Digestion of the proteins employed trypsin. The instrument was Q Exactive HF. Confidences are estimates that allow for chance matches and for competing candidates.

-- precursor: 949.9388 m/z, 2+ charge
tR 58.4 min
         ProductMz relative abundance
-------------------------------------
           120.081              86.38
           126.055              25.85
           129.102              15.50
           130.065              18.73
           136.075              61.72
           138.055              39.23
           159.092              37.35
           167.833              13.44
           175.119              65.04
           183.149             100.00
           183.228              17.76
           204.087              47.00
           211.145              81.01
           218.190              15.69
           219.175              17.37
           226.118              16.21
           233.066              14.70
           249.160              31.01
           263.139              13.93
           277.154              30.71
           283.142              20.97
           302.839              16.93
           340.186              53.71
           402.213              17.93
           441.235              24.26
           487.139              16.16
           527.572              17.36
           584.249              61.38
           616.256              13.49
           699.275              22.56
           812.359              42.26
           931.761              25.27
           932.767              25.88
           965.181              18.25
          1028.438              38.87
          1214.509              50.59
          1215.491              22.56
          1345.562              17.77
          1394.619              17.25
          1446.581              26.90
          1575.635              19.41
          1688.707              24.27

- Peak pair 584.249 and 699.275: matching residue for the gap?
  Taking the difference yields 115.026, in agreement with aspartate (D), residue mass 115.027.

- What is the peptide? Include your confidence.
  IPLETMWTDIDYMDR
Match confidence: 0.99
Runners-up: none

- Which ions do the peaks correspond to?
  imm(Y)	136.075
imm(W)	159.092
y1	175.119
a2	183.149
b2	211.145
int(PLE)	340.186
int(PLET)	441.235
y4	584.249
y5	699.275
y6	812.359
y8	1028.438
y9	1214.509
y10	1345.562
y11	1446.581
y12	1575.635
y13	1688.707

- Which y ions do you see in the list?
  y1, y4, y5, y6, y8, y9, y10, y11, y12 and y13.

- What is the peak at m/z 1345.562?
  It is y10 at m/z 1345.562: the last 10 residues (MWTDIDYMDR), charge 1+.